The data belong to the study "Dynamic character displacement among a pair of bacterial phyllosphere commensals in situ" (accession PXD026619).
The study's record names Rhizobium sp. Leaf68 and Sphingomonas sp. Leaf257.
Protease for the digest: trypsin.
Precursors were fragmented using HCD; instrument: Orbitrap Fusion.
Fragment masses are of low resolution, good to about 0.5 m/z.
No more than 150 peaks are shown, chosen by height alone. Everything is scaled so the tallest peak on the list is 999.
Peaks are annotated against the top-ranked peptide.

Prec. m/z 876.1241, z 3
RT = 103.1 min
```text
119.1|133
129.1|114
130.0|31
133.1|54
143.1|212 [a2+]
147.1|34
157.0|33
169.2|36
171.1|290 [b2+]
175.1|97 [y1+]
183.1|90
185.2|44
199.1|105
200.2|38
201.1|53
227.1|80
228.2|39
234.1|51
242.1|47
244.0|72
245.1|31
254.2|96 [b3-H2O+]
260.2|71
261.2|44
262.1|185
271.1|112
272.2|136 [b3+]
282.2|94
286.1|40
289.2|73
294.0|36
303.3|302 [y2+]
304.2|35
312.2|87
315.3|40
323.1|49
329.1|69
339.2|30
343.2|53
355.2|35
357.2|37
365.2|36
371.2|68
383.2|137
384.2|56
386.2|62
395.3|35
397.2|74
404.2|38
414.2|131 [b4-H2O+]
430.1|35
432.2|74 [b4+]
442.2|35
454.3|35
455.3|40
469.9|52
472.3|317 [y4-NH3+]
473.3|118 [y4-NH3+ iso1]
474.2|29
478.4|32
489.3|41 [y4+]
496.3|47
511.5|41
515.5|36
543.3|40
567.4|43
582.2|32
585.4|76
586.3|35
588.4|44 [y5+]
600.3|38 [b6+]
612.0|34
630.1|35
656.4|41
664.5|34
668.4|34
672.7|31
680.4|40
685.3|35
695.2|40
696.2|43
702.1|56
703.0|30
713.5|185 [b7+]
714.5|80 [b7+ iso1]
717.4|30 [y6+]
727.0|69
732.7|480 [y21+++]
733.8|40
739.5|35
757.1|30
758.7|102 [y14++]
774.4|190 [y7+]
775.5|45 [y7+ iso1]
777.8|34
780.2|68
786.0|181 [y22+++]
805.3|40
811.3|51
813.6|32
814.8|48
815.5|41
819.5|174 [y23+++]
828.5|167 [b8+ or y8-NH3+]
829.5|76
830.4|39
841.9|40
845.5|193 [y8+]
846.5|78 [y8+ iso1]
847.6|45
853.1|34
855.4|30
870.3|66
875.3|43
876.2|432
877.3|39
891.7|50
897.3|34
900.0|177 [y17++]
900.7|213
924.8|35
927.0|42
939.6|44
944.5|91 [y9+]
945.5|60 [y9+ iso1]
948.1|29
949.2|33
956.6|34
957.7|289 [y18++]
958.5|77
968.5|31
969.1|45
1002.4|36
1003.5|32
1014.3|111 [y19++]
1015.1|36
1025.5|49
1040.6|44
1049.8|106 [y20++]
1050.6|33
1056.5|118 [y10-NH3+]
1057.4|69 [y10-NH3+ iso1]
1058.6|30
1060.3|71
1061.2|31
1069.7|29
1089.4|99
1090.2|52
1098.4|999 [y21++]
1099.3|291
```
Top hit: AVTC[Carbamidomethyl]PAIDGIIKEANEVAGEVADKR (confident, 99%)
Modified residues: carbamidomethylation on C4
Theoretical neutral mass: 2625.3432 Da
Mass error: +2.8 ppm
Explained intensity: 47%
Backbone bonds with an ion: 16 of 24
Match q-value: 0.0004
Order not fixed by the main ion series: A1-V2, G9-I11, K12-E16, A22-D23